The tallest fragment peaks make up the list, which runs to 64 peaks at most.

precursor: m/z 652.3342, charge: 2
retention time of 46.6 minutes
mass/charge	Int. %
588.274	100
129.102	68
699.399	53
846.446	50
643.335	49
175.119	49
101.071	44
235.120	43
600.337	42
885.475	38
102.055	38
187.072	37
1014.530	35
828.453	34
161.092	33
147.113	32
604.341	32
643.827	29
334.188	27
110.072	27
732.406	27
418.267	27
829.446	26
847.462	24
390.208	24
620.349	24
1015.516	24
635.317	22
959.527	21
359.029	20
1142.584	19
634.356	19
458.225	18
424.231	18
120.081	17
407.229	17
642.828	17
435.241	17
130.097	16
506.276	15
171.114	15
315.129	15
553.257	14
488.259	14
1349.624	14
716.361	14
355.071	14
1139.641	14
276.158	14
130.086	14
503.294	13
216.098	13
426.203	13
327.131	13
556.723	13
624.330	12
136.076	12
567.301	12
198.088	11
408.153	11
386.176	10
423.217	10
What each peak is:
175.119	y1
390.208	y3
503.294	y4
604.341	y5
732.406	y6
846.446	y7
959.527	y8
216.098	b2
458.225	b4
198.088	b2-18
327.131	b3-18
101.071	a1
643.335	parent-18^2
643.827	parent-17^2
102.055	E immonium
Call: QSELNQTISQR
Confidence in the match: high, 99%
PTMs: none | Molecular formula: C52H90N18O21 | Monoisotopic mass: 1302.6528 Da | Backbone bonds with an ion: 8 of 10

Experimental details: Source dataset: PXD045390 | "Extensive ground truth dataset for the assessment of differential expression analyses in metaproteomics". Digested with trypsin. Measured on Orbitrap Exploris 480 (HCD).